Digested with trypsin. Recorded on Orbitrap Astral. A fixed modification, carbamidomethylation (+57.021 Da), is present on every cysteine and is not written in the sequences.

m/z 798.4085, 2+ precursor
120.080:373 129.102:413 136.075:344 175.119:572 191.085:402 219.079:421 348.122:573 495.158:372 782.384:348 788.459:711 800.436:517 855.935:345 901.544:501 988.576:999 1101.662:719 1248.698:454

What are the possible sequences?
M[+15.9949]AEM[+15.9949]ISLNITALTR - secure, 99%

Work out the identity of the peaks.
175.119 (y1); 788.459 (y7); 901.544 (y8); 988.576 (y9); 1101.662 (y10); 1248.698 (y11); 219.079 (b2); 348.122 (b3); 495.158 (b4); 191.085 (a2)